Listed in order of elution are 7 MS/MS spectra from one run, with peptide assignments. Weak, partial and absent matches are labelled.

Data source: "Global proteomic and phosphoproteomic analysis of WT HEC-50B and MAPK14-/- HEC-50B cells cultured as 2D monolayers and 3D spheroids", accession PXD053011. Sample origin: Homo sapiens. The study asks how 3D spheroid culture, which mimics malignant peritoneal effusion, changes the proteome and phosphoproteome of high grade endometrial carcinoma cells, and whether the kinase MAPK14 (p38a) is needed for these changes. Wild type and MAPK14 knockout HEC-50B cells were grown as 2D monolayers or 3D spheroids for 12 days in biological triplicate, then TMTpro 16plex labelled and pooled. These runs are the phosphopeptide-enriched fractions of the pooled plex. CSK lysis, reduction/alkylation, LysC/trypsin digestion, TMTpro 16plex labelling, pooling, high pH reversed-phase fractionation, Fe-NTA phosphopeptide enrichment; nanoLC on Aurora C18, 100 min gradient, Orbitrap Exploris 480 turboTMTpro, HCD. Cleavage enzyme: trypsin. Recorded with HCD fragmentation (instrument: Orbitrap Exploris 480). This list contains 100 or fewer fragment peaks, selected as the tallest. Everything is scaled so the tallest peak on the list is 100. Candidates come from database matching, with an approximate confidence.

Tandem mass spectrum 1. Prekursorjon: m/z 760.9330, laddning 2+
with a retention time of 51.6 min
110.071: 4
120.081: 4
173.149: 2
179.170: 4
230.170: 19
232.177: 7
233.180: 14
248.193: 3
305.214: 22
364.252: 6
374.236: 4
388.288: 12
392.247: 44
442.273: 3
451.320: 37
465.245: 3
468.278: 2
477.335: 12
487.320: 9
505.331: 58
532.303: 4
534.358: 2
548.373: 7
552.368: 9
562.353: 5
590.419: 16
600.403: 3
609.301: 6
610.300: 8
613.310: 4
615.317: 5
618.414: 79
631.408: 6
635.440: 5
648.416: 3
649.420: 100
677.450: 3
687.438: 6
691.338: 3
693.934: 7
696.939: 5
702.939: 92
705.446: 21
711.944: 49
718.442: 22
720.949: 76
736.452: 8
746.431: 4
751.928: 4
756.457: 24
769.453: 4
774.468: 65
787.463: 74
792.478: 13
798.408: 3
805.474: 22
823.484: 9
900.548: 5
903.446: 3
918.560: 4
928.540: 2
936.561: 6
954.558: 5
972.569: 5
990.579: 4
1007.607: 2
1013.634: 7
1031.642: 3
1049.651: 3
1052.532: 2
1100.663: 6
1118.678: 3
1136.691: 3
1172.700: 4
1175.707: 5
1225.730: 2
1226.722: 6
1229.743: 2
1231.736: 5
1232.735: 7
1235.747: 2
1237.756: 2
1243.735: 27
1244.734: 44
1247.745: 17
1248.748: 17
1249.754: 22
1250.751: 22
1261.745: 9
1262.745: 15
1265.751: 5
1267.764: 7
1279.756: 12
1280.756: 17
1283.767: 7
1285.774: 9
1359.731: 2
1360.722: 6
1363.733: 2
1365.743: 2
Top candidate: [TMTpro]-SLLSS[Phospho]PTK[TMTpro]
Probability correct: 0.98
Also possible: n/a
Elemental formula: C52[13C]14H116N11[15N]4O22P | Theoretical neutral mass: 1519.8508 Da | Error: +0.4 ppm | Order taken from the database: none
Fragment annotation:
y3	649.420
b3	618.414
b5-H3PO4	774.468
b2	505.331
p-H3PO4^2	711.944
b1	392.247
y1	451.320
whole tag	305.214
y5-H3PO4	805.474
y4-H3PO4	718.442
b4	705.446
a3	590.419
a2	477.335
y2	552.368
b2-H2O	487.320
b4-H2O	687.438
y3-H2O	631.408
a1	364.252
b7-H3PO4	972.569
p-H2O^2	751.928
y6-H3PO4	918.560
y7-H3PO4	1031.642
a4	677.450
y5	903.446
b3-H2O	600.403
y4-H2O	798.408
b7-H2O	1052.532
y2-H2O	534.358

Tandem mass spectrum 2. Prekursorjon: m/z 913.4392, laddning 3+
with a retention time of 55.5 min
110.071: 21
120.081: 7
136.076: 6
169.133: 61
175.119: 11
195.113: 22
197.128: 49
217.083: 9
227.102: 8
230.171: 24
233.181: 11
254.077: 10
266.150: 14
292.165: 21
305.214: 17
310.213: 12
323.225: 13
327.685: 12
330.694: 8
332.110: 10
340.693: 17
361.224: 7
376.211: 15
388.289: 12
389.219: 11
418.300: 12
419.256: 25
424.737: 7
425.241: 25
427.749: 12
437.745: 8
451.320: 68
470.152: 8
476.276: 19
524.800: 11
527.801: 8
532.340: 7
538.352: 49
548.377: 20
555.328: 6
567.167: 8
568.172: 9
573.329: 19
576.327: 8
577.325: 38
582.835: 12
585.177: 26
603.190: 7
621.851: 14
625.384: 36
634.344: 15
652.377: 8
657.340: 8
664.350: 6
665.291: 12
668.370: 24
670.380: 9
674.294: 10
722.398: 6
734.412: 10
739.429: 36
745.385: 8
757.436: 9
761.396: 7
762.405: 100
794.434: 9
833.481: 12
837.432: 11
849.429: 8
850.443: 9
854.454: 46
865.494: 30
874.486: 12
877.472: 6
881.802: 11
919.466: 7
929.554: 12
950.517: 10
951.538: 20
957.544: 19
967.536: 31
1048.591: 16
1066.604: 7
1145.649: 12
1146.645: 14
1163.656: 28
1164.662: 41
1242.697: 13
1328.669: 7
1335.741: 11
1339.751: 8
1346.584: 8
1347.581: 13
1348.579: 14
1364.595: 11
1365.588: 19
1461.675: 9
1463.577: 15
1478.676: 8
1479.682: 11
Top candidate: [TMTpro]-NGTGQSS[Phospho]DSEDLPVLDNSSK[TMTpro]
Probability correct: 0.65
Also possible: [TMTpro]-NGTGQSSDS[Phospho]EDLPVLDNSSK[TMTpro] 0.25; [TMTpro]-NGTGQS[Phospho]SDSEDLPVLDNSSK[TMTpro] 0.10
Fragment annotation, assuming the first:
b5	762.405
y1	451.320
y2	538.352
y5	854.454
b3	577.325
y4	739.429
y3	625.384
y6	967.536
y8	1163.656
b1	419.256
internal-DLPV	425.241
b2	476.276
y8-H2O^2	573.329
whole tag	305.214
y7-H2O	1048.591
b4	634.344
y8-H2O iso1	1146.645
y8-H2O	1145.649
internal-LPV	310.213
y5-NH3	837.432
y7-H2O^2	524.800
b11-H3PO4	1364.595
internal-DSE	332.110
a5	734.412
y6-NH3	950.517
b5-NH3	745.385
b6	849.429
y7	1066.604
y4-NH3	722.398

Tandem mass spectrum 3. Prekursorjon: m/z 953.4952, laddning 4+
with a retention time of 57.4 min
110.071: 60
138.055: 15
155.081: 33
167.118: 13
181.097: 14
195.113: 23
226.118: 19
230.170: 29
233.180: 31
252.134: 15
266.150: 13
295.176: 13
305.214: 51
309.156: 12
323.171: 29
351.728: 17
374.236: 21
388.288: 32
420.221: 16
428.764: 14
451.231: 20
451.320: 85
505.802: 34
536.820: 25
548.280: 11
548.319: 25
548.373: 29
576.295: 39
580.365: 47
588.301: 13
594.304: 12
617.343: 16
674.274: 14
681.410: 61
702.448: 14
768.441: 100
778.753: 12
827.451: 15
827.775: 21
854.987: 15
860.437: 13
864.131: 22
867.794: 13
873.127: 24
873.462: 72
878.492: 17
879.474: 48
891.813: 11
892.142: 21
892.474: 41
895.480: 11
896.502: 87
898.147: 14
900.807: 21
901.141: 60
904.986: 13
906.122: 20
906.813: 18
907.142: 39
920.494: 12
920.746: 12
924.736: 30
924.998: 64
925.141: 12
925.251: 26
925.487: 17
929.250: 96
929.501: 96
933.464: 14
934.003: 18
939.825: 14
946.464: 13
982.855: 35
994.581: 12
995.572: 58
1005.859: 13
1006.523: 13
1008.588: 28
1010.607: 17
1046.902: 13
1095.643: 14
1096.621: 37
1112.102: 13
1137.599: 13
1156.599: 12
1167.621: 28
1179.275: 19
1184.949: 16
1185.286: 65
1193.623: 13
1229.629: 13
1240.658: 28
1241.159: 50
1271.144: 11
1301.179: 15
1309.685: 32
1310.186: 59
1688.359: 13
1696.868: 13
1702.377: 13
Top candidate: [TMTpro]-S[Phospho]SDSK[TMTpro]PPSC[Carbamidomethyl]SERPLTLFHTVQSTEK[TMTpro]
Probability correct: 0.70
Also possible: [TMTpro]-SS[Phospho]DSK[TMTpro]PPSC[Carbamidomethyl]SERPLTLFHTVQSTEK[TMTpro] 0.10; [TMTpro]-SSDS[Phospho]K[TMTpro]PPSC[Carbamidomethyl]SERPLTLFHTVQSTEK[TMTpro] 0.10
Fragment annotation, assuming the first:
y4	768.441
y5	896.502
y1	451.320
y20^3	873.462
y3	681.410
imm. H	110.071
y20^2 iso1	1310.186
y6	995.572
whole tag	305.214
b17-H3PO4^2 iso1	1241.159
y5-NH3	879.474
y2	580.365
b3-H3PO4	576.295
y7	1096.621
y20^2	1309.685
b17-H3PO4^2	1240.658
b5-H3PO4^2	548.319
y5-H2O	878.492
y8^2	617.343
y20-NH3^2	1301.179
b3	674.274
b5-H3PO4	1095.643
b5-H2O^2	588.301

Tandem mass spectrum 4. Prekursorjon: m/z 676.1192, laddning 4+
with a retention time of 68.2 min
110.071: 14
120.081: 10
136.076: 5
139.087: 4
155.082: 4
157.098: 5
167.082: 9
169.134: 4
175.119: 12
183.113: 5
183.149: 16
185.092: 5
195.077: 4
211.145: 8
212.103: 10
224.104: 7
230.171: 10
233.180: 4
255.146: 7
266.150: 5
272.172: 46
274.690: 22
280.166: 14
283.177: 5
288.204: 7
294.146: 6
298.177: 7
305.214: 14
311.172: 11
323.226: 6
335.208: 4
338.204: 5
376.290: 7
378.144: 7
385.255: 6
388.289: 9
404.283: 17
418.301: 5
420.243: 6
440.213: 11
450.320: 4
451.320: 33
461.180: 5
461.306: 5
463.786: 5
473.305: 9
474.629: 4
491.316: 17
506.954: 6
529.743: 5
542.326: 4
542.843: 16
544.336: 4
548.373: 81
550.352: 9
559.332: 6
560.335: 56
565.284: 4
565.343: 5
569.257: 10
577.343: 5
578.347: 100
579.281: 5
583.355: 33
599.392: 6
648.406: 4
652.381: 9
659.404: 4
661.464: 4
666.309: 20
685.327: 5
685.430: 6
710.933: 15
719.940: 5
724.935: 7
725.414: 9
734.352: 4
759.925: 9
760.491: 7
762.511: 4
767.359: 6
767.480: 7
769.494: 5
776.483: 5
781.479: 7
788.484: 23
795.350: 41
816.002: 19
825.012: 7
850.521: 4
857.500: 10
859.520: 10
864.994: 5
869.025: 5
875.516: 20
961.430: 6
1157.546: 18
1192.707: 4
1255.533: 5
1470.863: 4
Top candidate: [TMTpro]-VSSPLSPLS[Phospho]PGIK[TMTpro]S[Phospho]PTIPR
Probability correct: 0.85
Also possible: [TMTpro]-VSSPLS[Phospho]PLSPGIK[TMTpro]S[Phospho]PTIPR 0.15
Elemental formula: C103[13C]14H201N25[15N]4O38P2 | Theoretical neutral mass: 2700.4514 Da | Error: -1.4 ppm | Order taken from the database: P4-L5, P7-S9, P10-S14, P15-T16
Fragment annotation, assuming the first:
b3	578.347
b3-H2O	560.335
y2	272.172
y5	583.355
b5	788.484
b6	875.516
b1	404.283
b2	491.316
y7-H3PO4^2	542.843
internal-SPL-H2O	280.166
whole tag	305.214
y1	175.119
b6-H2O	857.500
y11-H3PO4^2	759.925
a3	550.352
y10^2	725.414
y6-H3PO4	652.381
b2-H2O	473.305
internal-SPL	298.177
internal-PLS[Phospho]	378.144
a5	760.491
y2-NH3	255.146
a1	376.290
y8-H3PO4^2	599.392
y3	385.255
y5-H2O	565.343
y13-H3PO4^2	864.994
y5-H2O^2	283.177

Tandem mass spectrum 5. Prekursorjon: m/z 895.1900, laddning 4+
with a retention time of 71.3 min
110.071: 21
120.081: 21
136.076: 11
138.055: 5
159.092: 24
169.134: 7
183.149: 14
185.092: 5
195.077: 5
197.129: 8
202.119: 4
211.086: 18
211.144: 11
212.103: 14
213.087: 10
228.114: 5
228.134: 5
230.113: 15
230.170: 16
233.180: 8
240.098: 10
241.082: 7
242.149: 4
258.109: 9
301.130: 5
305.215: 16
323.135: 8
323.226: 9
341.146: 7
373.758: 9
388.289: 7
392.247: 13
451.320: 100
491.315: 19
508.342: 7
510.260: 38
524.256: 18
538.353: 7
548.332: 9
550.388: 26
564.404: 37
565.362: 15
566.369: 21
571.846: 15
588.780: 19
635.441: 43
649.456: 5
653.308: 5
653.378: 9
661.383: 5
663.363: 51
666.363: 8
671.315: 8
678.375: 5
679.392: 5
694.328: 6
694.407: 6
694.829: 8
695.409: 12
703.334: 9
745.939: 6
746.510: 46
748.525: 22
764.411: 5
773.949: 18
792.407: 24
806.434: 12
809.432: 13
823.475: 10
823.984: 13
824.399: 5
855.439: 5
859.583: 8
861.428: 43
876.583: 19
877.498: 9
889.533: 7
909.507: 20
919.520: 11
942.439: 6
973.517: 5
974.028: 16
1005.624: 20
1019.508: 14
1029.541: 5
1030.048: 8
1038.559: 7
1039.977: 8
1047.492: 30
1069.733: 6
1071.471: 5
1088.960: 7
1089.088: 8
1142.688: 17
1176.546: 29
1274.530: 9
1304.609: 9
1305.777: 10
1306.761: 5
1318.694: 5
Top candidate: [TMTpro]-SVGDES[Phospho]WEQTQEGDVGALYHEQLALK[TMTpro]
Probability correct: 0.99
Also possible: n/a
Elemental formula: C141[13C]14H240N35[15N]4O55P | Theoretical neutral mass: 3576.7271 Da | Error: +1.1 ppm | Order taken from the database: S6-E8, Q9-Q11, G13-V15, G16-L18
Fragment annotation:
y1	451.320
b4	663.363
y3	635.441
b6-H3PO4	861.428
y2	564.404
b8-H3PO4	1176.546
b5	792.407
imm. W	159.092
y4	748.525
imm. H	110.071
y6	1005.624
y14^2	909.507
y5	876.583
b2	491.315
y11^2	773.949
y7	1142.688
whole tag	305.215
y15^2	974.028
y7^2	571.846
internal-QT	230.113
internal-QT-H2O	212.103
b1	392.247
imm. Y	136.076
internal-EQ-H2O	240.098
b9-H3PO4	1304.609
y8^2	653.378
internal-EQ	258.109
b3	548.332
b8	1274.530
y16-NH3^2 iso1	1030.048
internal-YH	301.130
a5	764.411
internal-VGA	228.134
y16-NH3^2	1029.541
internal-QT-CO	202.119
internal-QL	242.149

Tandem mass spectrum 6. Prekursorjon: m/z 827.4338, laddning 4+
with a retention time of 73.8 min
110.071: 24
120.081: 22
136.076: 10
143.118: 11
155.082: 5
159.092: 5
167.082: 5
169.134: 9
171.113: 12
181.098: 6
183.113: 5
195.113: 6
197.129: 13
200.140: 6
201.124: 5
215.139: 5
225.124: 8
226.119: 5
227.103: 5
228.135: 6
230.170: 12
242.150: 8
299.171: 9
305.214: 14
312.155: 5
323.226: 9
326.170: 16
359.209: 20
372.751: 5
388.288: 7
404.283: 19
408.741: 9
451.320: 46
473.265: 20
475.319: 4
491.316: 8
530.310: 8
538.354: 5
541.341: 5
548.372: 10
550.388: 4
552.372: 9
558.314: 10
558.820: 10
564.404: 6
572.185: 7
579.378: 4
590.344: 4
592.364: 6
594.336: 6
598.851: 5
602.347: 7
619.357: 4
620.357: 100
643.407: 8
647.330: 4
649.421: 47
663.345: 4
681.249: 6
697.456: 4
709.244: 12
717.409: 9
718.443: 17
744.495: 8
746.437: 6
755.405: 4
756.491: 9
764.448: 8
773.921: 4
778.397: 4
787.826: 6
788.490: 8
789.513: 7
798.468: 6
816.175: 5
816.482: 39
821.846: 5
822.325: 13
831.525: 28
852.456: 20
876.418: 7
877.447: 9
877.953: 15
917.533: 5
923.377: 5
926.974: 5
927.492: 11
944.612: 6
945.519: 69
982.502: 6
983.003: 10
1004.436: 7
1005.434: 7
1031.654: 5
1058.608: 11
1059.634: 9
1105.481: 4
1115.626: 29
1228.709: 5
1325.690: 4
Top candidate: [TMTpro]-VSEPVEIGIQVTPDEDDHLLS[Phospho]PTK[TMTpro]
Probability correct: 0.99
Also possible: n/a
Elemental formula: C130[13C]14H235N30[15N]4O51P | Theoretical neutral mass: 3305.6929 Da | Error: +4.0 ppm | Order taken from the database: Q10-S21
Fragment annotation:
b3	620.357
b6	945.519
y3	649.421
y1	451.320
b5	816.482
b8	1115.626
y5-H3PO4	831.525
imm. H	110.071
b1	404.283
y4-H3PO4	718.443
internal-EPV	326.170
y13-H3PO4^2 iso1	877.953
whole tag	305.214
internal-PV	197.129
internal-PDEDDH	709.244
internal-IG	171.113
internal-IG-CO	143.118
b7	1058.608
internal-PV-CO	169.134
internal-GIQ	299.171
y13-H3PO4^2	877.447
b4	717.409
y2	552.372
b2	491.316
internal-IQ	242.150
b3-H2O	602.347
internal-PDEDD	572.185
a3	592.364
y6-H3PO4	944.612
b5-H2O	798.468
internal-QV-CO	200.140
internal-QV	228.135
internal-VT-H2O	183.113
y7-H3PO4^2	541.341
internal-EP	227.103
internal-VT	201.124
y8-H3PO4^2	598.851
b9	1228.709
y11-H3PO4^2	778.397

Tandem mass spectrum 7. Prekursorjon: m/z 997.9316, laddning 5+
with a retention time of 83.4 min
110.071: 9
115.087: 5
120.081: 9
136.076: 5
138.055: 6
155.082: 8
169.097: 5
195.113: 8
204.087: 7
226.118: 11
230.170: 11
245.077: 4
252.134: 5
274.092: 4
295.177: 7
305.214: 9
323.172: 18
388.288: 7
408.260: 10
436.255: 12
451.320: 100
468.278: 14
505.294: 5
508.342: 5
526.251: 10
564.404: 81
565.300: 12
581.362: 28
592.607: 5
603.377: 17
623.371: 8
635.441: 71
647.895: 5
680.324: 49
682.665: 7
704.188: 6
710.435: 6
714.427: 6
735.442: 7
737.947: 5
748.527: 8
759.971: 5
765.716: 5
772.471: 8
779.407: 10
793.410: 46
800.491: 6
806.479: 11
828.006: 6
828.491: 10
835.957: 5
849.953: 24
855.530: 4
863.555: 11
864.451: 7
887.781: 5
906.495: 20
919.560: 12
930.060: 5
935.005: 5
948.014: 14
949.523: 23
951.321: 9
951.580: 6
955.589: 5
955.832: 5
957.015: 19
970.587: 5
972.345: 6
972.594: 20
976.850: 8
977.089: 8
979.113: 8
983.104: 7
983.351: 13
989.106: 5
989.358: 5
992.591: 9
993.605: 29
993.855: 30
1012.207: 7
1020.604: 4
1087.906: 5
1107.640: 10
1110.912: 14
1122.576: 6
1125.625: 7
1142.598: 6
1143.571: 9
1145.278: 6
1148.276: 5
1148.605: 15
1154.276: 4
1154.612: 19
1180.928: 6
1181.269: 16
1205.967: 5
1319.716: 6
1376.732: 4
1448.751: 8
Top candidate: [TMTpro]-YLPGAITSPDEHILTPDSSFSK[TMTpro]S[Phospho]PESLPGPALEDIAIK[TMTpro]
Probability correct: 0.40
Also possible: [TMTpro]-YLPGAITSPDEHILT[Phospho]PDSSFSK[TMTpro]SPESLPGPALEDIAIK[TMTpro] 0.15; [TMTpro]-YLPGAITSPDEHILTPDS[Phospho]SFSK[TMTpro]SPESLPGPALEDIAIK[TMTpro] 0.10; [TMTpro]-YLPGAITSPDEHILTPDSS[Phospho]FSK[TMTpro]SPESLPGPALEDIAIK[TMTpro] 0.10
Fragment annotation, assuming the first:
y1	451.320
y2	564.404
y3	635.441
b12^2	793.410
b2	581.362
b13^2	849.953
b14^2	906.495
b15^2	957.015
internal-PGPA	323.172
b1	468.278
b15-H2O^2	948.014
internal-PGPALE	565.300
internal-PGPAL	436.255
b6	919.560
y5	863.555
b5	806.479
internal-PGA	226.118
b8	1107.640
internal-PALED	526.251
y6	992.591
imm. H	110.071
imm. F	120.081
whole tag	305.214
internal-PG	155.082
y4	748.527
b11	1448.751
b4	735.442
y11^2	714.427
b10	1319.716
internal-PGP	252.134
internal-PA	169.097
imm. Y	136.076
internal-DE	245.077
b7	1020.604